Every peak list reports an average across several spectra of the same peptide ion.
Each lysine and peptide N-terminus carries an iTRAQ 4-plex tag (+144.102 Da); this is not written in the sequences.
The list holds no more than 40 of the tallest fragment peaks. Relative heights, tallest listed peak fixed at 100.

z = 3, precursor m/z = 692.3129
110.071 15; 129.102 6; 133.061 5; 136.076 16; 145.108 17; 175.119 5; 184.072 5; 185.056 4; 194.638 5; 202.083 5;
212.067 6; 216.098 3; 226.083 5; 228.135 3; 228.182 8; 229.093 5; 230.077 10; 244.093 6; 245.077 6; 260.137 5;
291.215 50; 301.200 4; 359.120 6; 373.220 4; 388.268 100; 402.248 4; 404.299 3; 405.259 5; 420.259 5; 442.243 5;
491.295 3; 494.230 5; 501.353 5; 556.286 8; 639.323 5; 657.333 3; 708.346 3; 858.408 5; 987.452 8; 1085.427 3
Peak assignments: y1+ +K 291.215; y2+ +P 388.268; y2++ 194.638; y3+ +I 501.353; b1+ +D 260.137; b2+ +L 373.220; b8+ 1085.427; b3-H3PO4+ 442.243; b4-H3PO4+ 556.286; b5-H3PO4+ 657.333; b7-H3PO4+ 858.408; b8-H3PO4+ 987.452; internal-SN-H2O 184.072; internal-SN 202.083; internal-NT 216.098; internal-NE-H2O 226.083; internal-ND 230.077; internal-NE 244.093; internal-DE 245.077; internal-NDE 359.120; tag ion 145.108
Suggested sequence: DLS[Phospho]NTSNEMNDEIPK - likely, 80%; else DLSNTS[Phospho]NEMNDEIPK - unlikely, 10%; else DLSNT[Phospho]SNEMNDEIPK - unlikely, 10%
Positional isomers that this scan does not fully resolve.

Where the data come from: Organism(s): Plasmodium falciparum. The experiment used HCD for fragmentation.